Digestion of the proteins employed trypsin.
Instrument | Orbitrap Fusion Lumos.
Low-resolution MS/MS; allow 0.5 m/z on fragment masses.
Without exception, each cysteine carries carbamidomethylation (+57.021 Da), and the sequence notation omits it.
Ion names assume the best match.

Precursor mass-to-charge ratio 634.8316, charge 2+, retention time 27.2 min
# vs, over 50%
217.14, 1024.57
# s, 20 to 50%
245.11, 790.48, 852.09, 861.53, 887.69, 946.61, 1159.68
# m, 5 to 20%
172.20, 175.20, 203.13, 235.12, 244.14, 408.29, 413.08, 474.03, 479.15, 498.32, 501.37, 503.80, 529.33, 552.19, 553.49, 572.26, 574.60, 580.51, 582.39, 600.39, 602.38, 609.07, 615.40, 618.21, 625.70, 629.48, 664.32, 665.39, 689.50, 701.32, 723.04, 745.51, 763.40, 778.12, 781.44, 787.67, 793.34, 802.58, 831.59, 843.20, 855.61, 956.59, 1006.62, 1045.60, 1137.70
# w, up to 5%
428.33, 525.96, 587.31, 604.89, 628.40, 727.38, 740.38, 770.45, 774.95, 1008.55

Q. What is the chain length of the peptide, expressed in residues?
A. It contains 12 residues.

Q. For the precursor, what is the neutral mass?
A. That works out to 1267.649 Da: (m/z − 1.00728) × 2.

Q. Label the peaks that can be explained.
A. 217.14 is a2, 244.14 is y2, 245.11 is b2, 408.29 is b3, 479.15 is b4, 498.32 is y5-NH3, 503.80 is y10-H2O++, 552.19 is a5, 580.51 is b5, 602.38 is y6, 689.50 is y7, 790.48 is y8, 861.53 is y9, 1006.62 is y10-H2O, 1024.57 is y10, 1137.70 is y11

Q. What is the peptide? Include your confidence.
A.
* MIYATSSATVPK: 99%

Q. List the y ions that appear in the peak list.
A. y2, y6, y7, y8, y9, y10 and y11.

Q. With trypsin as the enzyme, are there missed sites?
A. No, none.

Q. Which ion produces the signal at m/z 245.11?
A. m/z 245.11 is assigned as b2, that is, the first 2 residues (MI), charge 1+.